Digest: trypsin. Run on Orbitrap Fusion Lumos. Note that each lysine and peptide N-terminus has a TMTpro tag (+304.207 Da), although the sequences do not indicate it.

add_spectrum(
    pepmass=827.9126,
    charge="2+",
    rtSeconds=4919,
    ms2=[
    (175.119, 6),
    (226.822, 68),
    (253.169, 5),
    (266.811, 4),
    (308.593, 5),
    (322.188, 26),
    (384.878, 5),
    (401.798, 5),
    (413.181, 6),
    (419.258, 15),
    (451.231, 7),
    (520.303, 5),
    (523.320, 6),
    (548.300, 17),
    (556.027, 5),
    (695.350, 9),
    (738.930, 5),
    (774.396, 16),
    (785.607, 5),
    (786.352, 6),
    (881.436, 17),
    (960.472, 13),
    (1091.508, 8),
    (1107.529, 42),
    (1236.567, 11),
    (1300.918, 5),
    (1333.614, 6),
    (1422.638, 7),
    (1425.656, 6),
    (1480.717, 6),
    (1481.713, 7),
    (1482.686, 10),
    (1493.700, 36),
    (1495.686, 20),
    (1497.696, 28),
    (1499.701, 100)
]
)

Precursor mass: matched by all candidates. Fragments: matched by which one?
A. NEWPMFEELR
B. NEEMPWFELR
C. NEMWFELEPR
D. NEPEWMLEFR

D, that is, NEPEWMLEFR. Matches among the b and y ions: 6 for A, 7 for B, 6 for C and 13 for D.

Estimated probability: 99%
What each peak is:
* 175.119 = y1
* 322.188 = y2
* 413.181 = internal-PEW
* 419.258 = b1
* 451.231 = y3
* 520.303 = a2
* 548.300 = b2
* 695.350 = y5
* 774.396 = b4
* 786.352 = internal-PEWMLE
* 881.436 = y6
* 960.472 = b5
* 1091.508 = b6
* 1107.529 = y8
* 1236.567 = y9
* 1480.717 = b9
* 1481.713 = b9 iso1